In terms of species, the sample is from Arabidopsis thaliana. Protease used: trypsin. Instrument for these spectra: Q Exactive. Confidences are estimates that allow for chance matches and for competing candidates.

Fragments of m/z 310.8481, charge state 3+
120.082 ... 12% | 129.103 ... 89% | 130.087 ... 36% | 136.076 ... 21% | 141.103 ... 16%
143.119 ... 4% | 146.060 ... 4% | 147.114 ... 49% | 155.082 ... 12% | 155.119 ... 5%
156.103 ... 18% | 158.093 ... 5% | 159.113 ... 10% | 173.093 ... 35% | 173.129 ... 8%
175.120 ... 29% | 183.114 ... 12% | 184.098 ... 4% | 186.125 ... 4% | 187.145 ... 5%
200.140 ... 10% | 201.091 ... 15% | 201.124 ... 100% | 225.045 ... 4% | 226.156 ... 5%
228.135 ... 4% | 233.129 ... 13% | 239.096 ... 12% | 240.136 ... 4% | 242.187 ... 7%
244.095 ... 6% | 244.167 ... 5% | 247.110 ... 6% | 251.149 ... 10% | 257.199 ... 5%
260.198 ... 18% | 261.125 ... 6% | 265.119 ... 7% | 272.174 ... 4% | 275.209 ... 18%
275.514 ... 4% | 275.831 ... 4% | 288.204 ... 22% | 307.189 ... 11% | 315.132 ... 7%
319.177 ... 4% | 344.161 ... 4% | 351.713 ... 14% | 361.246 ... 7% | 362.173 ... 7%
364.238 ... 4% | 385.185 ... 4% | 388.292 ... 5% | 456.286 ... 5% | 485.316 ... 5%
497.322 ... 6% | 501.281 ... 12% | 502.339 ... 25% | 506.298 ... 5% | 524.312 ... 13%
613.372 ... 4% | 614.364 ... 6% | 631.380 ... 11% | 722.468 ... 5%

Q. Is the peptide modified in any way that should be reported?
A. No, none.

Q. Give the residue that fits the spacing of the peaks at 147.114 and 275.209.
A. The separation is 128.095, consistent with lysine (K) at residue mass 128.095.

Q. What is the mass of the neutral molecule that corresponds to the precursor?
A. Using (m/z − 1.00728) × 3, the mass is 929.522 Da.

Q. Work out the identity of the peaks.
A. y1 at 147.114 | y2 at 275.209 | y3 at 388.292 | y4 at 502.339 | y5 at 631.380 | y6++ at 351.713 | y1-H2O at 129.103 | y1-NH3 at 130.087 | y2-H2O at 257.199 | y4-NH3 at 485.316 | y5-H2O at 613.372 | y5-H2O++ at 307.189 | a2 at 201.124 | internal-AEN at 315.132

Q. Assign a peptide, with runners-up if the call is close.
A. DIAENIKK, probability 99%

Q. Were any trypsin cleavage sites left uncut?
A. Uncut after K7; total 1.

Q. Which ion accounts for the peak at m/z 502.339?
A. m/z 502.339 is labelled y4, which refers to the last 4 residues (NIKK), charge 1+.

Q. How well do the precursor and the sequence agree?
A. That is an error of +4.6 ppm, since the calculated m/z is 310.8467.